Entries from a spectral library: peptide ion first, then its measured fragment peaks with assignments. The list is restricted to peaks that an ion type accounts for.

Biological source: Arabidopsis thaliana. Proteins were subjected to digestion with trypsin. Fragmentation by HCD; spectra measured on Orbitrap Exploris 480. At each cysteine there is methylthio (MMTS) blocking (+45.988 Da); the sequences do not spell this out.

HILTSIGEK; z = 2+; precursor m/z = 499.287
129.103 25 y1-H2O
130.087 18 y1-NH3
147.113 29 y1
187.072 4 int. GE
223.156 100 a2
227.176 2 int. IL
251.151 44 b2
258.146 11 y2-H2O
276.156 5 y2
315.167 3 y3-H2O
333.178 26 y3
346.225 13 b3-H2O
364.235 5 b3
446.262 8 y4
465.283 3 b4
490.283 3 p-H2O++
515.280 2 y5-H2O
524.324 2 a5
533.295 11 y5
552.315 8 b5
616.330 2 y6-H2O
634.342 17 y6
647.387 2 b6-H2O
722.419 7 b7
729.416 8 y7-H2O
747.427 74 y7
842.499 2 y8-H2O
851.463 4 b8
860.512 30 y8
Confidence: 99%